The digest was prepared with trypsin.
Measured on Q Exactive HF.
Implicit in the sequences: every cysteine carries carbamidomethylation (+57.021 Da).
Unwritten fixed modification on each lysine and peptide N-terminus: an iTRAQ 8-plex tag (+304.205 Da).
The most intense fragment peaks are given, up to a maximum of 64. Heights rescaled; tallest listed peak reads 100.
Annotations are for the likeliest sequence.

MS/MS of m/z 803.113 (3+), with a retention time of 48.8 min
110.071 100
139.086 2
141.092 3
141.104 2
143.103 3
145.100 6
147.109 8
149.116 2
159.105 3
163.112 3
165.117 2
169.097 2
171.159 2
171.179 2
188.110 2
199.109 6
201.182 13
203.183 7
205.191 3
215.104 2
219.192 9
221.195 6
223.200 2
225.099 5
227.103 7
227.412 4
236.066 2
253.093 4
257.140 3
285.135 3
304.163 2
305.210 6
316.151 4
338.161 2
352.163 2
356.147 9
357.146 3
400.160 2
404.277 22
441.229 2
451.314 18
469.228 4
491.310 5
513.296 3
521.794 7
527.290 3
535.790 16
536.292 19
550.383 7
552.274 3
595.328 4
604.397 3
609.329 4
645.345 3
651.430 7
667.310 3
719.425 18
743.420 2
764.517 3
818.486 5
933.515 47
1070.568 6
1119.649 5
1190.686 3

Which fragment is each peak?
y_1+ +K: 451.314
y_2+ +V: 550.383
y_3+ +T: 651.430
y_4+ +L: 764.517
y_7+ +PEE: 1119.649
y_8+ +A: 1190.686
b_1+ +V: 404.277
b_2+ +S: 491.310
b_3+ +L: 604.397
b_4+ +D: 719.425
b_5+ +V: 818.486
b_6+ +N[Deamidated]: 933.515
b_7+ +H: 1070.568
b_7++: 535.790
b_8++ +F: 609.329
int. AP: 169.097
int. N[Deamidated]H-CO: 225.099
int. PE: 227.103
int. N[Deamidated]H: 253.093
int. HF-CO: 257.140
int. HF: 285.135
int. SLD: 316.151
int. N[Deamidated]HF: 400.160
int. PEEL: 469.228
imm. H: 110.071
whole tag: 305.210
b_7++ M+1: 536.292

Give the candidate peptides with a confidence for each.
{"VSLDVN[Deamidated]HFAPEELTVK": 0.99}

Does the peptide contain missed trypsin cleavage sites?
No missed cleavages.